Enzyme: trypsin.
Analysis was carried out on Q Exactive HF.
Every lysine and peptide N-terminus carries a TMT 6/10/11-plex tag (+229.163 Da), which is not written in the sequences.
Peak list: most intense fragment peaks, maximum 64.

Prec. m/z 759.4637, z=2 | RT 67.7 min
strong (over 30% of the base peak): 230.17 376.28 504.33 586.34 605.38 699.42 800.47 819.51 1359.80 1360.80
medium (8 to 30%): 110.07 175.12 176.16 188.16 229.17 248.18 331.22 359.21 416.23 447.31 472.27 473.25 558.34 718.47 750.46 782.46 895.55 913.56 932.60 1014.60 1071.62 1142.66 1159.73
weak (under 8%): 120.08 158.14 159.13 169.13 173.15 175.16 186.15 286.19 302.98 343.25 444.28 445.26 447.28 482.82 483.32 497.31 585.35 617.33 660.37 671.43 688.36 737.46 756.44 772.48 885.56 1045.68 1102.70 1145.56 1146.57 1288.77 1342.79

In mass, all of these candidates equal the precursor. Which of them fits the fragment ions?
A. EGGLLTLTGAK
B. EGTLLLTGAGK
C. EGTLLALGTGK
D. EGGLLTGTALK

EGGLLTLTGAK, option A.

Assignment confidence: firm, 99%
Annotated peaks: tag ion (230.17) | a1 (331.22) | b1 (359.21) | y1 (376.28) | b2 (416.23) | a3 (445.26) | y2 (447.31) | b3 (473.25) | y3 (504.33) | a4 (558.34) | b4 (586.34) | y4 (605.38) | a5 (671.43) | b5 (699.42) | y5 (718.47) | p-18^2 (750.46) | a6 (772.48) | b6-18 (782.46) | b6 (800.47) | y6 (819.51) | a7 (885.56) | b7-18 (895.55) | b7 (913.56) | y7 (932.60) | b8 (1014.60) | y8 (1045.68) | b9 (1071.62) | y9 (1102.70) | b10 (1142.66) | y10 (1159.73)